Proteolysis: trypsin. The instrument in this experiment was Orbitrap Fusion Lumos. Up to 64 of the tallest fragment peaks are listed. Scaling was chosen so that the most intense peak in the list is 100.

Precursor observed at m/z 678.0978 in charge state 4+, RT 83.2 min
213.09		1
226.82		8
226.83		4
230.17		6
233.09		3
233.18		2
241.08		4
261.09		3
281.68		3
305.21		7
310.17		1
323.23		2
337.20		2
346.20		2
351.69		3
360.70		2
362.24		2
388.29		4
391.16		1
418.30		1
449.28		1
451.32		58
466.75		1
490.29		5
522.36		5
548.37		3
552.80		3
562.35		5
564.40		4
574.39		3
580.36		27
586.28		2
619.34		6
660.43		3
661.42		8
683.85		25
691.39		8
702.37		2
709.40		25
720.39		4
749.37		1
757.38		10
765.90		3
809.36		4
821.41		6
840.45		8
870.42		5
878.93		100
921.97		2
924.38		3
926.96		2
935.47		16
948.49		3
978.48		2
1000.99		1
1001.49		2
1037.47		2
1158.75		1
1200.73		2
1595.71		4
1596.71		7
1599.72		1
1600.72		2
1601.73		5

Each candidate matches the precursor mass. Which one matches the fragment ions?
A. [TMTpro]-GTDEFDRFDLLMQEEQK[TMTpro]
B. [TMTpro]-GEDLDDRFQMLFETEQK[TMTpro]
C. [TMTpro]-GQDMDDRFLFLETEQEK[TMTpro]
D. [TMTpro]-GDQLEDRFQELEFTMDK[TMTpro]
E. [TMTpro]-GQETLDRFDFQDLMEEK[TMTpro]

Option E.

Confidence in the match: very strong
Assigned peaks: internal-ME-CO at 233.09, internal-ME at 261.09, y2-H2O 2+ at 281.68, cleaved tag at 305.21, y3-H2O 2+ at 346.20, b1 at 362.24, internal-DFQ at 391.16, y1 at 451.32, b2 at 490.29, b7 2+ at 552.80, y2-H2O at 562.35, y2 at 580.36, b3 at 619.34, b9 2+ at 683.85, y3-H2O at 691.39, b4-H2O at 702.37, y3 at 709.40, b4 at 720.39, b10 2+ at 757.38, b11 2+ at 821.41, y4 at 840.45, b12-NH3 2+ at 870.42, b12 2+ at 878.93, b13-NH3 2+ at 926.96, b13 2+ at 935.47, b6 at 948.49, b14 2+ at 1000.99, b14 2+ isotope at 1001.49